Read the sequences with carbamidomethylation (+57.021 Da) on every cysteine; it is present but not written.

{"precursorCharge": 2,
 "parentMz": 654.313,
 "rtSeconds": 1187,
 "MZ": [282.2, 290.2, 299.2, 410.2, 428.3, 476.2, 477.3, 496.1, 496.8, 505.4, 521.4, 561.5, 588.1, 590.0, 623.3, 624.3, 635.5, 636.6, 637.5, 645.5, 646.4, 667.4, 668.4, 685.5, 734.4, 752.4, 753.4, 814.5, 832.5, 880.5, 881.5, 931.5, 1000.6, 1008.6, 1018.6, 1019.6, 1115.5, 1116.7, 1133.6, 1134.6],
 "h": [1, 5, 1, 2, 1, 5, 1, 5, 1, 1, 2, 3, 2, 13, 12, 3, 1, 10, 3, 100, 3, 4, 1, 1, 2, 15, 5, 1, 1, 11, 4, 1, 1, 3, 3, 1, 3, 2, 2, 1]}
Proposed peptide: EGLQKEFGEDR 99%
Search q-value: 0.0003
Source protein: Pyruvate dehydrogenase E1 component subunit beta (pdhB, P21882)
Position in protein: 42-52
Specificity: one end was not made by the enzyme
Residues whose order the peaks leave open: G8-E9
Fragment annotation:
290.2: y2
410.2: b4-18
428.3: b4
476.2: y4
477.3: y4 iso1
561.5: y9^2+
590.0: y10^2+
623.3: y5
624.3: y5 iso1
645.5: precursor-18^2+
667.4: b6-18
752.4: y6
753.4: y6 iso1
832.5: b7
880.5: y7
881.5: y7 iso1
1008.6: y8
1018.6: b9
1019.6: b9 iso1
1115.5: b10-18
1116.7: b10-18 iso1
1133.6: b10
1134.6: b10 iso1

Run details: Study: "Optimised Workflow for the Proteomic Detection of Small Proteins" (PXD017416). Source organism: Bacillus subtilis subsp. subtilis str. 168. Conditions of this sample: strain: 168 trp+; material: cells (intracellular proteins); extract: Arg-C digest; method: LTQ Orbitrap Elite, CID. Acquired with CID fragmentation. Fragment m/z values are accurate only to about 0.5.